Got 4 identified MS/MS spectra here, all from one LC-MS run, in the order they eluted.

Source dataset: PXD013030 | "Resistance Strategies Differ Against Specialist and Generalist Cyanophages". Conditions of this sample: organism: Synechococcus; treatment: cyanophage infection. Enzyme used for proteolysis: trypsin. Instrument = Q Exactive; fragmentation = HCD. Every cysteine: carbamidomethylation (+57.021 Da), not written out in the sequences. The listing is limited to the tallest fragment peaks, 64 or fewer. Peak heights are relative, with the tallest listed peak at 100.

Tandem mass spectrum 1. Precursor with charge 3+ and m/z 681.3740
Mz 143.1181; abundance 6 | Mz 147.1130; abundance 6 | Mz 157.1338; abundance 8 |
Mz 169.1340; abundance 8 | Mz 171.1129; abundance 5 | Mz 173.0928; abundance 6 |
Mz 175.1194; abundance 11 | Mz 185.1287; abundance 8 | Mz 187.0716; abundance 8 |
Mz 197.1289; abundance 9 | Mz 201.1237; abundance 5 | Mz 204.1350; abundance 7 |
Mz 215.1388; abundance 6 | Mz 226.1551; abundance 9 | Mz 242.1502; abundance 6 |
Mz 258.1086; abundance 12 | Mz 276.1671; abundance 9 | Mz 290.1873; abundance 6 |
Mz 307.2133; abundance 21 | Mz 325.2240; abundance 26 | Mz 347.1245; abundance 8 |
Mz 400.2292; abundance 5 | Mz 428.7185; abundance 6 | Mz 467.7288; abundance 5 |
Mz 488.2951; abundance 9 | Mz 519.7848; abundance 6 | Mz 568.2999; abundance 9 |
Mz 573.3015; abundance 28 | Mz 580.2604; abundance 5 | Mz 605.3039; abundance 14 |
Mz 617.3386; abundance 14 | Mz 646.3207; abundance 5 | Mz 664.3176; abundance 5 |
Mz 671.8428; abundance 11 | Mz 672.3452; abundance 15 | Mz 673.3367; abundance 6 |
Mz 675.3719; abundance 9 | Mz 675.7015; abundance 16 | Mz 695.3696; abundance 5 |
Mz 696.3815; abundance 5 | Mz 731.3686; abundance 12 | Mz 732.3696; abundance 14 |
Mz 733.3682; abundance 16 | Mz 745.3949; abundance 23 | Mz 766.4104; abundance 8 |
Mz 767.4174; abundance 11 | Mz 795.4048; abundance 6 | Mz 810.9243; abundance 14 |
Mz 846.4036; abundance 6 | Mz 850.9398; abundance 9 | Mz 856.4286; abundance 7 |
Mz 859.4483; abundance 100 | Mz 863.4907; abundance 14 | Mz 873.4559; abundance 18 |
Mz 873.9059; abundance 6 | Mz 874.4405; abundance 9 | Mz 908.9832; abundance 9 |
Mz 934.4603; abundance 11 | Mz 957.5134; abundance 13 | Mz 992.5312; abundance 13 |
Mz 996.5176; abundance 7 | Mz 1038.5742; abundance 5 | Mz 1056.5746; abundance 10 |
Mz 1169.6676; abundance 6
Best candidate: KPVPPFTTSTLQQEANRK
Estimated confidence: 99%
Alternative assignments: none in contention
PTMs: none; Theoretical neutral mass: 2041.0956 Da
Peak assignments:
Mz 143.1181; abundance 6; ann unassigned | Mz 147.1130; abundance 6; ann y1 | Mz 157.1338; abundance 8; ann unassigned |
Mz 169.1340; abundance 8; ann internal PV-CO | Mz 171.1129; abundance 5; ann unassigned | Mz 173.0928; abundance 6; ann unassigned |
Mz 175.1194; abundance 11; ann unassigned | Mz 185.1287; abundance 8; ann unassigned | Mz 187.0716; abundance 8; ann unassigned |
Mz 197.1289; abundance 9; ann internal PV | Mz 201.1237; abundance 5; ann unassigned | Mz 204.1350; abundance 7; ann unassigned |
Mz 215.1388; abundance 6; ann internal TL | Mz 226.1551; abundance 9; ann b2 | Mz 242.1502; abundance 6; ann internal LQ |
Mz 258.1086; abundance 12; ann internal QE | Mz 276.1671; abundance 9; ann unassigned | Mz 290.1873; abundance 6; ann unassigned |
Mz 307.2133; abundance 21; ann b3-H2O | Mz 325.2240; abundance 26; ann b3 | Mz 347.1245; abundance 8; ann unassigned |
Mz 400.2292; abundance 5; ann y3-NH3 | Mz 428.7185; abundance 6; ann y7-NH3 2+ | Mz 467.7288; abundance 5; ann unassigned |
Mz 488.2951; abundance 9; ann y4 | Mz 519.7848; abundance 6; ann b10-H2O 2+ | Mz 568.2999; abundance 9; ann unassigned |
Mz 573.3015; abundance 28; ann y15 3+ | Mz 580.2604; abundance 5; ann unassigned | Mz 605.3039; abundance 14; ann unassigned |
Mz 617.3386; abundance 14; ann y5 | Mz 646.3207; abundance 5; ann unassigned | Mz 664.3176; abundance 5; ann unassigned |
Mz 671.8428; abundance 11; ann unassigned | Mz 672.3452; abundance 15; ann unassigned | Mz 673.3367; abundance 6; ann unassigned |
Mz 675.3719; abundance 9; ann precursor-H2O 3+ | Mz 675.7015; abundance 16; ann precursor-NH3 3+ | Mz 695.3696; abundance 5; ann unassigned |
Mz 696.3815; abundance 5; ann unassigned | Mz 731.3686; abundance 12; ann unassigned | Mz 732.3696; abundance 14; ann unassigned |
Mz 733.3682; abundance 16; ann unassigned | Mz 745.3949; abundance 23; ann y6 | Mz 766.4104; abundance 8; ann unassigned |
Mz 767.4174; abundance 11; ann unassigned | Mz 795.4048; abundance 6; ann unassigned | Mz 810.9243; abundance 14; ann y14 2+ |
Mz 846.4036; abundance 6; ann unassigned | Mz 850.9398; abundance 9; ann y15-NH3 2+ | Mz 856.4286; abundance 7; ann y7-NH3 |
Mz 859.4483; abundance 100; ann y15 2+ | Mz 863.4907; abundance 14; ann unassigned | Mz 873.4559; abundance 18; ann y7 |
Mz 873.9059; abundance 6; ann unassigned | Mz 874.4405; abundance 9; ann unassigned | Mz 908.9832; abundance 9; ann y16 2+ |
Mz 934.4603; abundance 11; ann unassigned | Mz 957.5134; abundance 13; ann y17 2+ | Mz 992.5312; abundance 13; ann unassigned |
Mz 996.5176; abundance 7; ann unassigned | Mz 1038.5742; abundance 5; ann unassigned | Mz 1056.5746; abundance 10; ann b10 |
Mz 1169.6676; abundance 6; ann b11

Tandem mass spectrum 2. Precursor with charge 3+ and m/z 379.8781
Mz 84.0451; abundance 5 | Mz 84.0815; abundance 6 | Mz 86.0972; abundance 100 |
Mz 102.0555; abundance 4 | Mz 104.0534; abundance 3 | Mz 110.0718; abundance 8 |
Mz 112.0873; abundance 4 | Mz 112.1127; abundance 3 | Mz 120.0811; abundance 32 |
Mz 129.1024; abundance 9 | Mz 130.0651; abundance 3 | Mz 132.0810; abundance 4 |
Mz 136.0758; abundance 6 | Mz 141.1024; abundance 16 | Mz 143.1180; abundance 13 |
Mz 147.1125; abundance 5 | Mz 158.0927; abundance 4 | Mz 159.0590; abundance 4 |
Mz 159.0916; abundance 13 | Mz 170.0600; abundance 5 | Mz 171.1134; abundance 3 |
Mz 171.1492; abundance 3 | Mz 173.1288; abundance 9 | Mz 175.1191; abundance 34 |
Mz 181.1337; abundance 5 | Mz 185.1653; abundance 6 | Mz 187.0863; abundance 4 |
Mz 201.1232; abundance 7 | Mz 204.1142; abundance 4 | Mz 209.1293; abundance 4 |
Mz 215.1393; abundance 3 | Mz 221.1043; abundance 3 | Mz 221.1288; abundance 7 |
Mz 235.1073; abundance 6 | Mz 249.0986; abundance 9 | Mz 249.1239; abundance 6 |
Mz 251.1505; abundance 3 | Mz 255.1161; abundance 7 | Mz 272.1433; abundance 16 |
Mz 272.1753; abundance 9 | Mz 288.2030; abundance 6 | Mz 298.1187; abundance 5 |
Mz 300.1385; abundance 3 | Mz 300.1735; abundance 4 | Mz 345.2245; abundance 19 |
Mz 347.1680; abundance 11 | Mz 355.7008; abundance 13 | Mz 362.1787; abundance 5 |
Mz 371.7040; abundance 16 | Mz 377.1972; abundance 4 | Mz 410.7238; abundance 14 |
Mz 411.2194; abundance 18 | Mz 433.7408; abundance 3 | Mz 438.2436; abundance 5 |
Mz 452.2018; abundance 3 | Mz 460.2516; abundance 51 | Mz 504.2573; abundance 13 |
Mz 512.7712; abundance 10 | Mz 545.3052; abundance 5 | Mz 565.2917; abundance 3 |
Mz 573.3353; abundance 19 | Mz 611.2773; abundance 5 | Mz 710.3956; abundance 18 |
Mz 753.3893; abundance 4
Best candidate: LWQHLLGDR
Estimated confidence: 99%
Alternative assignments: none in contention
PTMs: none; Theoretical neutral mass: 1136.6091 Da
Peak assignments:
Mz 84.0451; abundance 5; ann Q-NH3 immonium | Mz 84.0815; abundance 6; ann unassigned | Mz 86.0972; abundance 100; ann L/I immonium |
Mz 102.0555; abundance 4; ann unassigned | Mz 104.0534; abundance 3; ann unassigned | Mz 110.0718; abundance 8; ann H immonium |
Mz 112.0873; abundance 4; ann R-NH3 immonium | Mz 112.1127; abundance 3; ann unassigned | Mz 120.0811; abundance 32; ann unassigned |
Mz 129.1024; abundance 9; ann unassigned | Mz 130.0651; abundance 3; ann unassigned | Mz 132.0810; abundance 4; ann unassigned |
Mz 136.0758; abundance 6; ann unassigned | Mz 141.1024; abundance 16; ann unassigned | Mz 143.1180; abundance 13; ann internal LG-CO |
Mz 147.1125; abundance 5; ann unassigned | Mz 158.0927; abundance 4; ann y1-NH3 | Mz 159.0590; abundance 4; ann unassigned |
Mz 159.0916; abundance 13; ann W immonium | Mz 170.0600; abundance 5; ann unassigned | Mz 171.1134; abundance 3; ann internal LG |
Mz 171.1492; abundance 3; ann unassigned | Mz 173.1288; abundance 9; ann unassigned | Mz 175.1191; abundance 34; ann y1 |
Mz 181.1337; abundance 5; ann unassigned | Mz 185.1653; abundance 6; ann unassigned | Mz 187.0863; abundance 4; ann unassigned |
Mz 201.1232; abundance 7; ann unassigned | Mz 204.1142; abundance 4; ann unassigned | Mz 209.1293; abundance 4; ann unassigned |
Mz 215.1393; abundance 3; ann unassigned | Mz 221.1043; abundance 3; ann unassigned | Mz 221.1288; abundance 7; ann unassigned |
Mz 235.1073; abundance 6; ann unassigned | Mz 249.0986; abundance 9; ann unassigned | Mz 249.1239; abundance 6; ann unassigned |
Mz 251.1505; abundance 3; ann internal HL | Mz 255.1161; abundance 7; ann unassigned | Mz 272.1433; abundance 16; ann unassigned |
Mz 272.1753; abundance 9; ann a2 | Mz 288.2030; abundance 6; ann unassigned | Mz 298.1187; abundance 5; ann unassigned |
Mz 300.1385; abundance 3; ann unassigned | Mz 300.1735; abundance 4; ann b2 | Mz 345.2245; abundance 19; ann unassigned |
Mz 347.1680; abundance 11; ann y3 | Mz 355.7008; abundance 13; ann y6 2+ | Mz 362.1787; abundance 5; ann unassigned |
Mz 371.7040; abundance 16; ann unassigned | Mz 377.1972; abundance 4; ann unassigned | Mz 410.7238; abundance 14; ann y7-H2O 2+ |
Mz 411.2194; abundance 18; ann y7-NH3 2+ | Mz 433.7408; abundance 3; ann unassigned | Mz 438.2436; abundance 5; ann unassigned |
Mz 452.2018; abundance 3; ann internal WQH | Mz 460.2516; abundance 51; ann y4 | Mz 504.2573; abundance 13; ann y8-NH3 2+ |
Mz 512.7712; abundance 10; ann y8 2+ | Mz 545.3052; abundance 5; ann unassigned | Mz 565.2917; abundance 3; ann b4 |
Mz 573.3353; abundance 19; ann y5 | Mz 611.2773; abundance 5; ann unassigned | Mz 710.3956; abundance 18; ann y6 |
Mz 753.3893; abundance 4; ann unassigned

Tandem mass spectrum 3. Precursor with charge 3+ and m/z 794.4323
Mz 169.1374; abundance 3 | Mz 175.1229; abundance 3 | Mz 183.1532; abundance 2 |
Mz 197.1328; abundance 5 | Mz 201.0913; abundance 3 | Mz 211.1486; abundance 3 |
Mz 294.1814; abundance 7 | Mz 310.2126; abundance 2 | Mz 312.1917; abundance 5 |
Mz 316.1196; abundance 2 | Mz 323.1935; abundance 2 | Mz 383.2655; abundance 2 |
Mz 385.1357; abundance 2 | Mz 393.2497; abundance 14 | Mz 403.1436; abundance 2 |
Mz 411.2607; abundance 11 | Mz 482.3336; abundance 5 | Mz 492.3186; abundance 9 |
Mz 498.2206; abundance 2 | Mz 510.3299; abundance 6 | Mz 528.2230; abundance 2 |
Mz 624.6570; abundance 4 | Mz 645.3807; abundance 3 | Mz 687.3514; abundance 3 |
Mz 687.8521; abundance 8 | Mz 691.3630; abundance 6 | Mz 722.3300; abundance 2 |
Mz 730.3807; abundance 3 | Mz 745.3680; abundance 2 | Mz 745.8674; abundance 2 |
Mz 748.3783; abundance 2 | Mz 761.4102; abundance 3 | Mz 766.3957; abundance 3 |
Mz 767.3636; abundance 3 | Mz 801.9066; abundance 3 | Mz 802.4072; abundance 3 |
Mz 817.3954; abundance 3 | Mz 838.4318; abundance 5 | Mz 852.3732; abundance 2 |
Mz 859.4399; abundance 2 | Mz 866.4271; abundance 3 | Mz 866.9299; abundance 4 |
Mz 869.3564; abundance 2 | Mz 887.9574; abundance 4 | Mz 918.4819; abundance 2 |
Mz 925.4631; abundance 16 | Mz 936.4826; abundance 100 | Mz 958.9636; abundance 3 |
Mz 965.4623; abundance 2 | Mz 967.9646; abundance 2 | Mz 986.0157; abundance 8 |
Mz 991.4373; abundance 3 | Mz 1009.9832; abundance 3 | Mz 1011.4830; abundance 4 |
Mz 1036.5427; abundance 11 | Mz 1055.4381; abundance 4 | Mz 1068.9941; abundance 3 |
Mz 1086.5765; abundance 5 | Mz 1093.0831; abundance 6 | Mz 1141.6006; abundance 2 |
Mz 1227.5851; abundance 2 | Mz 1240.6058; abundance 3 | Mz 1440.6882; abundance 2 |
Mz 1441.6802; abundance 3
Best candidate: VPLTVPGSTSASPSIQVDSNLRR
Estimated confidence: 90%
Alternative assignments: none in contention
PTMs: none; Theoretical neutral mass: 2380.2710 Da
Peak assignments:
Mz 169.1374; abundance 3; ann unassigned | Mz 175.1229; abundance 3; ann unassigned | Mz 183.1532; abundance 2; ann unassigned |
Mz 197.1328; abundance 5; ann unassigned | Mz 201.0913; abundance 3; ann unassigned | Mz 211.1486; abundance 3; ann unassigned |
Mz 294.1814; abundance 7; ann internal PLT-H2O | Mz 310.2126; abundance 2; ann b3 | Mz 312.1917; abundance 5; ann internal PLT |
Mz 316.1196; abundance 2; ann unassigned | Mz 323.1935; abundance 2; ann y5 2+ | Mz 383.2655; abundance 2; ann a4 |
Mz 385.1357; abundance 2; ann unassigned | Mz 393.2497; abundance 14; ann b4-H2O | Mz 403.1436; abundance 2; ann unassigned |
Mz 411.2607; abundance 11; ann b4 | Mz 482.3336; abundance 5; ann a5 | Mz 492.3186; abundance 9; ann b5-H2O |
Mz 498.2206; abundance 2; ann unassigned | Mz 510.3299; abundance 6; ann b5 | Mz 528.2230; abundance 2; ann unassigned |
Mz 624.6570; abundance 4; ann unassigned | Mz 645.3807; abundance 3; ann y5 | Mz 687.3514; abundance 3; ann unassigned |
Mz 687.8521; abundance 8; ann unassigned | Mz 691.3630; abundance 6; ann y20 3+ | Mz 722.3300; abundance 2; ann unassigned |
Mz 730.3807; abundance 3; ann unassigned | Mz 745.3680; abundance 2; ann unassigned | Mz 745.8674; abundance 2; ann unassigned |
Mz 748.3783; abundance 2; ann unassigned | Mz 761.4102; abundance 3; ann y22 3+ | Mz 766.3957; abundance 3; ann unassigned |
Mz 767.3636; abundance 3; ann unassigned | Mz 801.9066; abundance 3; ann unassigned | Mz 802.4072; abundance 3; ann unassigned |
Mz 817.3954; abundance 3; ann unassigned | Mz 838.4318; abundance 5; ann unassigned | Mz 852.3732; abundance 2; ann unassigned |
Mz 859.4399; abundance 2; ann y16 2+ | Mz 866.4271; abundance 3; ann unassigned | Mz 866.9299; abundance 4; ann unassigned |
Mz 869.3564; abundance 2; ann unassigned | Mz 887.9574; abundance 4; ann y17 2+ | Mz 918.4819; abundance 2; ann unassigned |
Mz 925.4631; abundance 16; ann unassigned | Mz 936.4826; abundance 100; ann y18 2+ | Mz 958.9636; abundance 3; ann unassigned |
Mz 965.4623; abundance 2; ann unassigned | Mz 967.9646; abundance 2; ann unassigned | Mz 986.0157; abundance 8; ann y19 2+ |
Mz 991.4373; abundance 3; ann unassigned | Mz 1009.9832; abundance 3; ann unassigned | Mz 1011.4830; abundance 4; ann unassigned |
Mz 1036.5427; abundance 11; ann y20 2+ | Mz 1055.4381; abundance 4; ann unassigned | Mz 1068.9941; abundance 3; ann unassigned |
Mz 1086.5765; abundance 5; ann unassigned | Mz 1093.0831; abundance 6; ann y21 2+ | Mz 1141.6006; abundance 2; ann y22 2+ |
Mz 1227.5851; abundance 2; ann unassigned | Mz 1240.6058; abundance 3; ann unassigned | Mz 1440.6882; abundance 2; ann unassigned |
Mz 1441.6802; abundance 3; ann unassigned

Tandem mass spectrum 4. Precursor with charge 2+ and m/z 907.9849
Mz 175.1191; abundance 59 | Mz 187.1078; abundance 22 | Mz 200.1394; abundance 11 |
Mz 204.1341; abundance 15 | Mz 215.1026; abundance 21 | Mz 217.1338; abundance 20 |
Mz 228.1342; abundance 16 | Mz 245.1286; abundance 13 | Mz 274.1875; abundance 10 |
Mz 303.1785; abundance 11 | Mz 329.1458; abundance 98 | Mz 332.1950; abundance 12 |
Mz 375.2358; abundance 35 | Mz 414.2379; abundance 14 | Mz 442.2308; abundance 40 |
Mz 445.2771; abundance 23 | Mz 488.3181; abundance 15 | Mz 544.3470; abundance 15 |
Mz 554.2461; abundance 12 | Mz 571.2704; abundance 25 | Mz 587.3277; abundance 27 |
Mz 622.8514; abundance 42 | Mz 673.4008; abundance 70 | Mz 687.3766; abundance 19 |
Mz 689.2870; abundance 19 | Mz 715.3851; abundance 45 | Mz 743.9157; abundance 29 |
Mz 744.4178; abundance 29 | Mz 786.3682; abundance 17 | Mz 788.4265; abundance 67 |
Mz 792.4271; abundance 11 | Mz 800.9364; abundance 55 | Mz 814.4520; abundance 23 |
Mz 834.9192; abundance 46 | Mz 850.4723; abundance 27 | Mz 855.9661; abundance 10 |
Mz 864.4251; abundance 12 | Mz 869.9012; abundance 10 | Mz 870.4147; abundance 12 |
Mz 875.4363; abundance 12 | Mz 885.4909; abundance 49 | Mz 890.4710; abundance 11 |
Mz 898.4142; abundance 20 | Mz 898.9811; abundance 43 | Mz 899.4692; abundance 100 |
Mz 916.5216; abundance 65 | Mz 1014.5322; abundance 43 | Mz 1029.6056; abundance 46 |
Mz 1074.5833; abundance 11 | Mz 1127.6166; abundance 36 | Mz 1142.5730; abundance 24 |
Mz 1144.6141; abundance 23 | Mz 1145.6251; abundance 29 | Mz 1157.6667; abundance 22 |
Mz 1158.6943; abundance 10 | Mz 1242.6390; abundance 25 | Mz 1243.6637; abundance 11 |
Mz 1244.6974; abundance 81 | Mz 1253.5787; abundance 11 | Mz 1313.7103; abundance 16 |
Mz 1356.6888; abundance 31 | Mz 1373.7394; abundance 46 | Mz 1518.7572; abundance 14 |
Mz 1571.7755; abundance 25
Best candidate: DVNLESQLKDGQITVR
Estimated confidence: 99%
Alternative assignments: none in contention
PTMs: none; Theoretical neutral mass: 1813.9534 Da
Peak assignments:
Mz 175.1191; abundance 59; ann y1 | Mz 187.1078; abundance 22; ann a2 | Mz 200.1394; abundance 11; ann internal NL-CO |
Mz 204.1341; abundance 15; ann unassigned | Mz 215.1026; abundance 21; ann b2 | Mz 217.1338; abundance 20; ann unassigned |
Mz 228.1342; abundance 16; ann internal NL | Mz 245.1286; abundance 13; ann unassigned | Mz 274.1875; abundance 10; ann y2 |
Mz 303.1785; abundance 11; ann unassigned | Mz 329.1458; abundance 98; ann b3 | Mz 332.1950; abundance 12; ann unassigned |
Mz 375.2358; abundance 35; ann y3 | Mz 414.2379; abundance 14; ann a4 | Mz 442.2308; abundance 40; ann b4 |
Mz 445.2771; abundance 23; ann unassigned | Mz 488.3181; abundance 15; ann y4 | Mz 544.3470; abundance 15; ann unassigned |
Mz 554.2461; abundance 12; ann b5-NH3 | Mz 571.2704; abundance 25; ann b5 | Mz 587.3277; abundance 27; ann unassigned |
Mz 622.8514; abundance 42; ann y11 2+ | Mz 673.4008; abundance 70; ann y6 | Mz 687.3766; abundance 19; ann y12 2+ |
Mz 689.2870; abundance 19; ann unassigned | Mz 715.3851; abundance 45; ann unassigned | Mz 743.9157; abundance 29; ann y13 2+ |
Mz 744.4178; abundance 29; ann y13 2+ isotope | Mz 786.3682; abundance 17; ann b7 | Mz 788.4265; abundance 67; ann y7 |
Mz 792.4271; abundance 11; ann y14-NH3 2+ | Mz 800.9364; abundance 55; ann y14 2+ | Mz 814.4520; abundance 23; ann unassigned |
Mz 834.9192; abundance 46; ann unassigned | Mz 850.4723; abundance 27; ann y15 2+ | Mz 855.9661; abundance 10; ann unassigned |
Mz 864.4251; abundance 12; ann unassigned | Mz 869.9012; abundance 10; ann unassigned | Mz 870.4147; abundance 12; ann unassigned |
Mz 875.4363; abundance 12; ann unassigned | Mz 885.4909; abundance 49; ann unassigned | Mz 890.4710; abundance 11; ann unassigned |
Mz 898.4142; abundance 20; ann unassigned | Mz 898.9811; abundance 43; ann precursor-H2O 2+ | Mz 899.4692; abundance 100; ann precursor-NH3 2+ |
Mz 916.5216; abundance 65; ann y8 | Mz 1014.5322; abundance 43; ann unassigned | Mz 1029.6056; abundance 46; ann y9 |
Mz 1074.5833; abundance 11; ann unassigned | Mz 1127.6166; abundance 36; ann unassigned | Mz 1142.5730; abundance 24; ann b10 |
Mz 1144.6141; abundance 23; ann unassigned | Mz 1145.6251; abundance 29; ann unassigned | Mz 1157.6667; abundance 22; ann y10 |
Mz 1158.6943; abundance 10; ann unassigned | Mz 1242.6390; abundance 25; ann unassigned | Mz 1243.6637; abundance 11; ann unassigned |
Mz 1244.6974; abundance 81; ann y11 | Mz 1253.5787; abundance 11; ann unassigned | Mz 1313.7103; abundance 16; ann unassigned |
Mz 1356.6888; abundance 31; ann unassigned | Mz 1373.7394; abundance 46; ann y12 | Mz 1518.7572; abundance 14; ann unassigned |
Mz 1571.7755; abundance 25; ann unassigned
Likely also present: FPSQNDLEAVQGNIQR [z=2] - 245.1286 = b2; 303.1785 = y2; 587.3277 = y5; 689.2870 = b6; 715.3851 = y6; 814.4520 = y7; 885.4909 = y8; 1014.5322 = y9; 1127.6166 = y10; 1242.6390 = y11; 1356.6888 = y12; 1571.7755 = y14